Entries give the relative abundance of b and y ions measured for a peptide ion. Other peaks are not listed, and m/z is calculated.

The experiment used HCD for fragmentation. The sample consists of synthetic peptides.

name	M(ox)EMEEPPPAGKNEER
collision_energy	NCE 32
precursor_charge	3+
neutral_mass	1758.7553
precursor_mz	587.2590
175.119 (rel. 6.0) = y1
277.085 (rel. 17.0) = b2
304.162 (rel. 9.0) = y2
408.126 (rel. 13.0) = b3
450.730 (rel. 12.0) = y8++
499.257 (rel. 42.0) = y9++
537.168 (rel. 4.0) = b4
547.247 (rel. 7.0) = y4
547.783 (rel. 100.0) = y10++
612.304 (rel. 5.0) = y11++
666.211 (rel. 9.0) = b5
675.342 (rel. 2.0) = y5
676.826 (rel. 8.0) = y12++
732.363 (rel. 12.0) = y6
742.346 (rel. 18.0) = y13++
763.264 (rel. 4.0) = b6
803.401 (rel. 11.0) = y7
806.867 (rel. 2.0) = y14++
900.453 (rel. 38.0) = y8
997.506 (rel. 19.0) = y9
1094.559 (rel. 10.0) = y10

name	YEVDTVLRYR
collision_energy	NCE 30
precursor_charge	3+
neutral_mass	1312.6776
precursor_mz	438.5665
175.119 (rel. 6.0) = y1
293.113 (rel. 11.0) = b2
304.187 (rel. 1.0) = y4++
338.182 (rel. 2.0) = y2
353.722 (rel. 2.0) = y5++
404.245 (rel. 46.0) = y6++
461.759 (rel. 23.0) = y7++
511.293 (rel. 100.0) = y8++
575.814 (rel. 66.0) = y9++
607.367 (rel. 2.0) = y4

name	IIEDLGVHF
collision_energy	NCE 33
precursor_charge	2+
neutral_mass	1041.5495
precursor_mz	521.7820
166.086 (rel. 45.0) = y1
227.175 (rel. 31.0) = b2
303.145 (rel. 100.0) = y2
402.214 (rel. 7.0) = y3
459.235 (rel. 18.0) = y4
471.245 (rel. 3.0) = b4
572.319 (rel. 31.0) = y5
687.346 (rel. 24.0) = y6
816.389 (rel. 87.0) = y7
929.473 (rel. 29.0) = y8

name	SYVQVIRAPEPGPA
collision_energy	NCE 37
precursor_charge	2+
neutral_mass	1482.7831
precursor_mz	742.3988
187.108 (rel. 100.0) = y2
244.129 (rel. 33.0) = y3
251.103 (rel. 45.0) = b2
341.182 (rel. 57.0) = y4
350.171 (rel. 11.0) = b3
454.253 (rel. 4.0) = y9++
478.230 (rel. 8.0) = b4
577.298 (rel. 6.0) = b5
638.314 (rel. 3.0) = y7
794.416 (rel. 25.0) = y8
846.483 (rel. 13.0) = b7
907.500 (rel. 34.0) = y9
917.520 (rel. 6.0) = b8
1006.568 (rel. 29.0) = y10
1134.627 (rel. 23.0) = y11
1143.616 (rel. 24.0) = b10
1233.695 (rel. 7.0) = y12
1297.690 (rel. 8.0) = b12

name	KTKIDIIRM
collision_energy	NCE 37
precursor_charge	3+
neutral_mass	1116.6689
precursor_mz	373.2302
150.058 (rel. 3.8) = y1
230.150 (rel. 47.2) = b2
306.159 (rel. 34.0) = y2
358.245 (rel. 3.8) = b3
419.243 (rel. 100.0) = y3
444.770 (rel. 5.7) = y7++
471.329 (rel. 1.9) = b4
532.328 (rel. 88.7) = y4
586.356 (rel. 1.9) = b5
647.354 (rel. 88.7) = y5
760.439 (rel. 73.6) = y6
888.534 (rel. 1.9) = y7

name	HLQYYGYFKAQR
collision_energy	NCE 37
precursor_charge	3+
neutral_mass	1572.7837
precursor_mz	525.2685
175.119 (rel. 39.0) = y1
251.150 (rel. 60.0) = b2
251.658 (rel. 9.0) = y4++
303.178 (rel. 16.0) = y2
325.193 (rel. 11.0) = y5++
374.215 (rel. 100.0) = y3
379.209 (rel. 30.0) = b3
381.682 (rel. 1.0) = b6++
406.724 (rel. 5.0) = y6++
435.235 (rel. 9.0) = y7++
502.310 (rel. 96.0) = y4
516.767 (rel. 8.0) = y8++
542.272 (rel. 47.0) = b4
598.298 (rel. 6.0) = y9++
649.378 (rel. 84.0) = y5
662.328 (rel. 3.0) = y10++
705.336 (rel. 6.0) = b5
718.870 (rel. 2.0) = y11++
762.357 (rel. 32.0) = b6
812.441 (rel. 19.0) = y6
869.463 (rel. 67.0) = y7
925.420 (rel. 8.0) = b7
1032.526 (rel. 33.0) = y8
1195.589 (rel. 19.0) = y9